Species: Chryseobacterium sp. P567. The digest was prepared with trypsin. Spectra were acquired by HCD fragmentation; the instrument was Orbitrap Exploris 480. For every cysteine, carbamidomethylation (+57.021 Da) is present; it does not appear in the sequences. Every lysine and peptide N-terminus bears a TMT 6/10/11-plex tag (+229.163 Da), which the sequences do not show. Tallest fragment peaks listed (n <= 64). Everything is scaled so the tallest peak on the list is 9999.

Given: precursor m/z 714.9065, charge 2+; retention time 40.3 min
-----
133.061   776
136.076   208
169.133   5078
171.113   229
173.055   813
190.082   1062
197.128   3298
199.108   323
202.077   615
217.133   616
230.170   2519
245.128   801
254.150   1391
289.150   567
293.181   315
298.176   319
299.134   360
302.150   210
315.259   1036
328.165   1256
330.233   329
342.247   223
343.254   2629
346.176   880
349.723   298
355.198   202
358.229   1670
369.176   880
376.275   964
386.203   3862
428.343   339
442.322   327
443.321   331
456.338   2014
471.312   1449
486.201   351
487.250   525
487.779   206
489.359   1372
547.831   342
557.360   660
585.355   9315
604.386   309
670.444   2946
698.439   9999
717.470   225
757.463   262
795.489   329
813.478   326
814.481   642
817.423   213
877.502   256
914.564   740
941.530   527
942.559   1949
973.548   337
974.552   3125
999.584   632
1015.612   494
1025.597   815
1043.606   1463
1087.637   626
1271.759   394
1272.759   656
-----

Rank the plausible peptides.
QLNIPFTPVGN (secure, 99%)

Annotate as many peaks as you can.
698.439,b4
585.355,b3
169.133,int(PV-CO)
386.203,y4
197.128,int(PV)
670.444,a4
230.170,intact tag
942.559,b6
358.229,b1
1043.606,b7
471.312,b2
254.150,int(PVG)
328.165,int(PFT-H2O)
190.082,y2
346.176,int(PFT)
369.176,y4-NH3
1025.597,b7-H2O
173.055,y2-NH3
245.128,int(PF)
133.061,y1
914.564,a6
557.360,a3
217.133,int(PF-CO)
289.150,y3
487.250,y5
1015.612,a7
443.321,a2
795.489,b5
330.233,a1
199.108,int(TP)
298.176,int(TPV)
171.113,int(TP-CO)
355.198,int(TPVG)

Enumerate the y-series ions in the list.
y1, y2, y3, y4 and y5.

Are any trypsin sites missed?
It has none.